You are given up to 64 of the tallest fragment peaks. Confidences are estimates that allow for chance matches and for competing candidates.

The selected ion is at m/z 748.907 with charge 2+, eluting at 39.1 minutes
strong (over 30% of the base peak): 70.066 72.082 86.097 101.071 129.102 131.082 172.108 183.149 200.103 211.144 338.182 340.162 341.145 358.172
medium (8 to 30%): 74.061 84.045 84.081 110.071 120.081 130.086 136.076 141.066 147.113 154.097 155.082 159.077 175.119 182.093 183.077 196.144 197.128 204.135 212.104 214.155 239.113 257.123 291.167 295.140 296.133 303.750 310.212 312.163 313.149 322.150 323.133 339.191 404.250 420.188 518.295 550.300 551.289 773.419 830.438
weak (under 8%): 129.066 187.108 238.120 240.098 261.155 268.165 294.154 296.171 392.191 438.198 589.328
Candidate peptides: {"QAGTPIVGPSANLSGK": 0.99}
Theoretical neutral mass: 1495.7995 Da
Matched intensity: 77%
Backbone bonds with an ion: 11 of 15
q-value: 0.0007
Species: Fructobacillus tropaeoli
Precursor neutral mass: 1495.799 Da
Order not fixed by the main ion series: Q1-A2, P5-V7, P9-S10
Fragment assignments: y1 = 147.113, y2 = 204.135, y3 = 291.167, y4 = 404.250, y5 = 518.295, y6 = 589.328, y8 = 773.419, y9 = 830.438, b2 = 200.103, b3 = 257.123, b4 = 358.172, y1-H2O = 129.102, y1-NH3 = 130.086, y2-NH3 = 187.108, b2-H2O = 182.093, b2-NH3 = 183.077, b3-H2O = 239.113, b3-NH3 = 240.098, b4-H2O = 340.162, b4-NH3 = 341.145, b5-NH3 = 438.198, b6-H2O = 550.300, b6-NH3 = 551.289, a1 = 101.071, a2 = 172.108, internal AG = 129.066, internal GT-CO = 131.082, internal GT-H2O = 141.066, internal GP = 155.082, internal GT = 159.077, internal PI-CO = 183.149, internal PI = 211.144, internal PIV = 310.212, internal GPSA = 313.149, Imm-P = 70.066, Imm-V = 72.082, Imm-T = 74.061, Imm-Q-NH3 = 84.045, Imm-K-NH3 = 84.081, Imm-L/I = 86.097

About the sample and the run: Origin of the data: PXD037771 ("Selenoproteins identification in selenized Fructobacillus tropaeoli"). Material from Fructobacillus tropaeoli was analysed. Sample details: strain: CRL 2034; material: cell-free extract; medium: MRSf; time: 24 h growth; extract: size-exclusion chromatography selenium peak fraction, trypsin digest. Cleaved with trypsin. Tandem mass spectra were obtained on Q Exactive HF by means of HCD fragmentation.